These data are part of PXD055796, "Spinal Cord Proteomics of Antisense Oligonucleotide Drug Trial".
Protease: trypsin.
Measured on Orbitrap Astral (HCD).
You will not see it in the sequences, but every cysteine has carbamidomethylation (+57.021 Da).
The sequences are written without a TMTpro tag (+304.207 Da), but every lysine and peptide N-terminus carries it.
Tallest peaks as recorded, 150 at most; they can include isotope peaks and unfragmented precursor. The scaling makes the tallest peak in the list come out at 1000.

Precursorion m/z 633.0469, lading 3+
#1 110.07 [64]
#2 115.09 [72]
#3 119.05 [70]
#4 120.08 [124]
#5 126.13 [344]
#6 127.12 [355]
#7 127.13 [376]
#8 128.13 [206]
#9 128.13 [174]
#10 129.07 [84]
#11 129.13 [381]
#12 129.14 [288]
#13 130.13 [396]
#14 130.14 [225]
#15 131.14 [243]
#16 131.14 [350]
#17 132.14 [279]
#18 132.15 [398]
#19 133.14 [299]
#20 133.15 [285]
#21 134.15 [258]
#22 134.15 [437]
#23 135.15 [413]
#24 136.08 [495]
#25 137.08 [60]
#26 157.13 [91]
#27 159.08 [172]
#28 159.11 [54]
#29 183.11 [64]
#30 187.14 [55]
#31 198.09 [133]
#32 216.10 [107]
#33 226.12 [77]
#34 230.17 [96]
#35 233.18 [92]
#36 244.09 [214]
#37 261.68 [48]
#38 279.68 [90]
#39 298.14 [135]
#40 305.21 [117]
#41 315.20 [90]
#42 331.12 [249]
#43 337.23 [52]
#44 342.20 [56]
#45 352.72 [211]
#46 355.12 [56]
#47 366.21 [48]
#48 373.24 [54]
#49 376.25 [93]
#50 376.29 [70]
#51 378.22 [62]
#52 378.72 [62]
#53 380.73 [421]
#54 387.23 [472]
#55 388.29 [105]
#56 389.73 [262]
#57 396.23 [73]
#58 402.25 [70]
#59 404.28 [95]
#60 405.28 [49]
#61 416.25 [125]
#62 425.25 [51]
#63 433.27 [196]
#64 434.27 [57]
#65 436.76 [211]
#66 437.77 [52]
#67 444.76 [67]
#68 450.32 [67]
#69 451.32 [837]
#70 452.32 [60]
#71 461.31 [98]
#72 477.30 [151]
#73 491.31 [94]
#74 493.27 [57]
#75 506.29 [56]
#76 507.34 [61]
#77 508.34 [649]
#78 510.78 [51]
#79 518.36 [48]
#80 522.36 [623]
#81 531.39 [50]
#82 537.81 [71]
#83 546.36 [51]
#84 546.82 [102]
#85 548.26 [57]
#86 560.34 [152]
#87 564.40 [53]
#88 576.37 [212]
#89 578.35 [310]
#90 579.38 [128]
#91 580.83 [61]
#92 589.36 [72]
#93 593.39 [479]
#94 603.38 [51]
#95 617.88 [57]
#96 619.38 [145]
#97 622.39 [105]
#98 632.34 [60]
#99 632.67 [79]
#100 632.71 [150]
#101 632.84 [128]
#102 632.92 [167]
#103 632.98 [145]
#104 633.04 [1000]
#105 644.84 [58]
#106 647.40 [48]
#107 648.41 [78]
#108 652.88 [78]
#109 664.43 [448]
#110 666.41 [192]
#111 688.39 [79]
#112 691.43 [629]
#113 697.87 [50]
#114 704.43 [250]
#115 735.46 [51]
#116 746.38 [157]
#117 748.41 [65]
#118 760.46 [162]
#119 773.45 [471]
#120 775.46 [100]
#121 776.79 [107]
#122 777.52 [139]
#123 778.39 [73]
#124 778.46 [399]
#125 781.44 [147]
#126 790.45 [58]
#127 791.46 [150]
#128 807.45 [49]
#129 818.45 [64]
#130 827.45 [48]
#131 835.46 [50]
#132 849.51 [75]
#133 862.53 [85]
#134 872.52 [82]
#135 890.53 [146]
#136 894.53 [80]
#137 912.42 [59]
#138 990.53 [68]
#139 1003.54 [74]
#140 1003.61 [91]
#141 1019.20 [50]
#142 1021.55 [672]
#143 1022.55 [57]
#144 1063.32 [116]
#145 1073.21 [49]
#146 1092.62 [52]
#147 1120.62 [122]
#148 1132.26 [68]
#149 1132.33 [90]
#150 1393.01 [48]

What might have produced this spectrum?
ATVQSVLLDSAGK [near certain]

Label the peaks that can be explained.
126.13 reporter, 127.12 reporter, 127.13 reporter, 128.13 reporter, 128.13 reporter, 129.13 reporter, 129.14 reporter, 130.13 reporter, 130.14 reporter, 131.14 reporter, 131.14 reporter, 132.14 reporter, 132.15 reporter, 133.14 reporter, 133.15 reporter, 134.15 reporter, 134.15 reporter, 135.15 reporter, 198.09 int. SAG-H2O, 216.10 int. SAG, 305.21 intact tag, 331.12 int. DSAG, 342.20 int. LLD, 376.25 b(1), 451.32 y(1), 452.32 y(1) iso1, 477.30 b(2), 491.31 y(2)-NH3, 508.34 y(2), 576.37 b(3), 579.38 y(3), 633.04 p 3+, 648.41 y(4)-H2O, 652.88 y(10)-NH3 2+, 666.41 y(4), 704.43 b(4), 773.45 b(5)-H2O, 781.44 y(5), 791.46 b(5), 862.53 a(6), 872.52 b(6)-H2O, 890.53 b(6), 894.53 y(6), 1003.61 b(7)

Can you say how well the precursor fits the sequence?
That is an error of +0.6 ppm, since the calculated m/z is 633.0465.

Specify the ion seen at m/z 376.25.
The signal at m/z 376.25 corresponds to b(1), namely the first residue (A), charge 1+.

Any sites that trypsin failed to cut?
No, none.

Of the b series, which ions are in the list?
b1, b2, b3, b4, b5, b6 and b7.